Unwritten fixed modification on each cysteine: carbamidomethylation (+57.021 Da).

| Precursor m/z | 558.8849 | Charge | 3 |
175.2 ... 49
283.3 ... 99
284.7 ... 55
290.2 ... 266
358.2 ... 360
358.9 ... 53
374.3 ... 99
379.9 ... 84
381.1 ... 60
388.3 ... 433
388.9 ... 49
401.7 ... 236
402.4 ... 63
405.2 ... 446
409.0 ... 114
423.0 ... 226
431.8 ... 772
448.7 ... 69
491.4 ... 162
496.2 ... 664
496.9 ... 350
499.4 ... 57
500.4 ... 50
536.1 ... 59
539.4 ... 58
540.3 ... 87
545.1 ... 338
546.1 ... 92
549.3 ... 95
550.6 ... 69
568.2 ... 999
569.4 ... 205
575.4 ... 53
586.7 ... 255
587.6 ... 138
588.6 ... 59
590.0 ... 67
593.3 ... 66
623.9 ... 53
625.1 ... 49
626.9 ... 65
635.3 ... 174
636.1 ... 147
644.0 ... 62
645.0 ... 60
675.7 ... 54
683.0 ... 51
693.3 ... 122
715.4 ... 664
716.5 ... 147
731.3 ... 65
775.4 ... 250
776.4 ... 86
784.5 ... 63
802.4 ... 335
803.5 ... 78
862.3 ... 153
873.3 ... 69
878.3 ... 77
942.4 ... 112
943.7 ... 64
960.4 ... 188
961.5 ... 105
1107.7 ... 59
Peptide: DGHAPDS[Phospho]LSFYDDR
Estimated probability: 99%
Mods: phosphorylation on S7 | Molecular formula: C68H96N19O29P | Calculated monoisotopic mass: 1673.6359 Da | Error: -1.8 ppm | Explained intensity: 63% | Observed mass: 1673.633 Da | Stretches of unproven order: D1-A4, P5-D6, S7-L8
Ions assigned:
- 175.2: y1+
- 284.7: y4++
- 290.2: y2+
- 358.2: y5++
- 381.1: b4+
- 388.3: b8-H3PO4++
- 401.7: y6++
- 405.2: y3+
- 431.8: b9-H3PO4++
- 568.2: y4+
- 569.4: y4+ 13C
- 586.7: b11-H3PO4++
- 593.3: b6+
- 626.9: b11-H2O++
- 636.1: b11++
- 693.3: b12++
- 715.4: y5+
- 716.5: y5+ 13C
- 731.3: y13-H3PO4++
- 775.4: b8-H3PO4+
- 776.4: b8-H3PO4+ 13C
- 802.4: y6+
- 803.5: y6+ 13C
- 862.3: b9-H3PO4+
- 873.3: b8+
- 942.4: b9-H2O+
- 960.4: b9+
- 961.5: b9+ 13C

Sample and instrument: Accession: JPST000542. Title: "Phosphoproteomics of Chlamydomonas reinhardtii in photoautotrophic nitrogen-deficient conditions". Experimental condition: organism: Chlamydomonas reinhardtii; material: cells; genotype: tar1-1 mutant; medium: photoautotrophic, nitrogen-deficient, air with 5% CO2. Proteins were proteolysed with trypsin. The instrument used was LTQ Orbitrap. Expect fragment mass errors of up to 0.5 m/z.